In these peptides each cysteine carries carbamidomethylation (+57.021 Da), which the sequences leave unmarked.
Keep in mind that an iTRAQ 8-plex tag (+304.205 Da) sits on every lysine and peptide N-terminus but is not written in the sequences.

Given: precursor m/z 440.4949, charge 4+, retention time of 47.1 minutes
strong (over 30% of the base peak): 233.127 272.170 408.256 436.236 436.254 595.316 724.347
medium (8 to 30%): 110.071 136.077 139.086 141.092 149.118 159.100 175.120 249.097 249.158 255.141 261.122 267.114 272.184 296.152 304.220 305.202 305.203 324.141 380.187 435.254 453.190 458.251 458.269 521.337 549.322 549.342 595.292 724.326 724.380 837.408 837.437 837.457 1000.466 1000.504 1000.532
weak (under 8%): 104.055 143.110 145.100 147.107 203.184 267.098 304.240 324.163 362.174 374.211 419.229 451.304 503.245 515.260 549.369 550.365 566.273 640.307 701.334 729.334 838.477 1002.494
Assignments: 175.120 (y1+ +R); 272.170 (y2+ +P); 458.251 (y3+ +W); 595.316 (y4+ +H); 724.347 (y5+ +E); 837.437 (y6+ +I); 419.229 (y6++); 1000.504 (y7+ +Y); 436.254 (b1+ +M); 549.342 (b2+ +L); 255.141 (y2-NH3+); 408.256 (a1+); 521.337 (a2+); 436.236 (precursor-NH3++++); 233.127 (int PY-CO); 261.122 (int PY); 374.211 (int IPY); 453.190 (int EHW); 566.273 (int IEHW); 640.307 (int PYIEH); 104.055 (immonium M); 110.071 (immonium H); 136.077 (immonium Y)
Hits: {"MLIPYIEHWPR": "99%"}
Chemical formula: C77[13C]7H127N20[15N]O18S | Calculated mass: 1757.9594 Da | Error: -5.0 ppm | Matched intensity: 58% | Backbone bonds with an ion: 9 of 10 | Source protein: Ubiquinone biosynthesis protein (COQ9, A0ABI7VW78) | Protein's organism: Felis catus | Measured neutral mass: 1757.950 Da | Residues the ladder does not order: I3-P4

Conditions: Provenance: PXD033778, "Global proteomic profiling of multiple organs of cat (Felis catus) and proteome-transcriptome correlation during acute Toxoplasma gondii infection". Biological source: Felis catus. Tissue lysed in urea/thiourea, trypsin digestion, 8-plex iTRAQ labelling, SCX into 20 fractions, nanoLC on C18, TripleTOF 5600 data-dependent acquisition. Conditions of this sample: time: 7 days post-infection. Enzyme used for proteolysis: trypsin. The instrument in this experiment was TripleTOF 5600.